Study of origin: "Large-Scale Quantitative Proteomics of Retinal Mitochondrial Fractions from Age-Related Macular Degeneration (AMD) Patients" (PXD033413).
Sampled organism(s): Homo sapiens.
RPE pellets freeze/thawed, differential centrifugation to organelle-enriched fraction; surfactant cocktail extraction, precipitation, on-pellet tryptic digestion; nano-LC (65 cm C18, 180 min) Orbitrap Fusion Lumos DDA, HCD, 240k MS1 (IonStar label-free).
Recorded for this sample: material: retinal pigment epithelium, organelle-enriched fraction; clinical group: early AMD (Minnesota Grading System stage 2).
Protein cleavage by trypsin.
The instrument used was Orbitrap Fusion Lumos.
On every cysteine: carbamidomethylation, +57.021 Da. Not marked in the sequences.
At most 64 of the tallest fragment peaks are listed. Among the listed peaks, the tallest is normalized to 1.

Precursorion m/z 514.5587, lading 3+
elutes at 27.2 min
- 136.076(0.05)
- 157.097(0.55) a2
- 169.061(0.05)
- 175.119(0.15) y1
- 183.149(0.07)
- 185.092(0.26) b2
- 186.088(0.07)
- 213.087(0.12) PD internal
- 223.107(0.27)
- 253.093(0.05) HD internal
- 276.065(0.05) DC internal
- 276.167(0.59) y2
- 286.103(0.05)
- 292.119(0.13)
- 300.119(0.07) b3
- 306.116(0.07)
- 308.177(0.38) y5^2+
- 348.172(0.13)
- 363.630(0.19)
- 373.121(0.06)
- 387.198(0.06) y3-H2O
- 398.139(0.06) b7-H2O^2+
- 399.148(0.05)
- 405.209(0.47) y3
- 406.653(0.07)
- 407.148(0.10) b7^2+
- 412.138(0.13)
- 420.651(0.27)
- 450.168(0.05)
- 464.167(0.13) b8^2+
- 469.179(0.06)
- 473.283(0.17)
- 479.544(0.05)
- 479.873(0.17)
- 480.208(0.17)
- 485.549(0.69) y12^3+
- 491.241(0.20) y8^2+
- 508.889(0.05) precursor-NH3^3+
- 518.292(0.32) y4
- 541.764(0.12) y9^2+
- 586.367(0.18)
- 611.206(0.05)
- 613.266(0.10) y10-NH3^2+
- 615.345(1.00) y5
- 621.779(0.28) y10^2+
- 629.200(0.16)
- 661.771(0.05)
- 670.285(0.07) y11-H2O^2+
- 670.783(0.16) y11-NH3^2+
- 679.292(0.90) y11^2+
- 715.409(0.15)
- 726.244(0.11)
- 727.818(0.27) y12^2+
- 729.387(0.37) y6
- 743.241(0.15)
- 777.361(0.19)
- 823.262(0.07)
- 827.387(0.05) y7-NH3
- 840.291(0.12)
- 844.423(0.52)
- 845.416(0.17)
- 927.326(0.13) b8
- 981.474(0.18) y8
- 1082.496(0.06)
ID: SPDCTHDNPLETR
Reliability: 99%
Formula: C61H96N20O25S | Monoisotopic mass: 1540.6576 Da | Explained intensity: 65% | Bond coverage: 11 of 12 | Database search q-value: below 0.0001 | Protein: Sodium/potassium-transporting ATPase subunit alpha-3 (ATP1A3, P13637) | Species: Homo sapiens | Measured neutral mass: 1540.654 Da | Residues the ladder does not order: H6-D7